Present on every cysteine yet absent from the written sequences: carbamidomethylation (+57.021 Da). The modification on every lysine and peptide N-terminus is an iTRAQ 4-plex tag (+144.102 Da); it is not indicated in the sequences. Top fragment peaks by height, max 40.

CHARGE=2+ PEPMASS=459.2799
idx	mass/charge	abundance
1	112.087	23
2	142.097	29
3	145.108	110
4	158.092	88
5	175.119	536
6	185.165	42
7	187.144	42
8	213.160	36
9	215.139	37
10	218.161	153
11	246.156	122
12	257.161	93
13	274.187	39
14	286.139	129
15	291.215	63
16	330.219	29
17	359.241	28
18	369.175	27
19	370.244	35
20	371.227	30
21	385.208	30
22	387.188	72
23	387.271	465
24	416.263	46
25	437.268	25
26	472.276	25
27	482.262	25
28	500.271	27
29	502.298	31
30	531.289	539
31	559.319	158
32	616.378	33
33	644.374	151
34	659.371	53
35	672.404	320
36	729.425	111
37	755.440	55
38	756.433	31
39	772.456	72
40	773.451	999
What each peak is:
y1 175.119
y2 274.187
y3 387.271
y4 502.298
y5 559.319
y6 672.404
b1 246.156
b2 359.241
b3 416.263
b4 531.289
b5 644.374
y1-NH3 158.092
y2-NH3 257.161
y3-NH3 370.244
a1 218.161
a5 616.378
internal-LV-CO 185.165
internal-LV 213.160
internal-LGD 286.139
internal-GDLV 385.208
R-NH3 immonium 112.087
whole tag 145.108
Putative peptide: TLGDLVR - 99%
Mods: only the fixed ones
Calculated mass: 916.5464 Da
Precursor mass error: -1.2 ppm
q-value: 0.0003
Order not shown by the fragments: none

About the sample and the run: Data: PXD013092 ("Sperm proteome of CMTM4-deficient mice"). Taxon: Mus musculus. Experimental condition: material: sperm; itraq mix: Cmtm4 knockout and wild type. The sample was digested using trypsin. Acquisition was done on Q Exactive.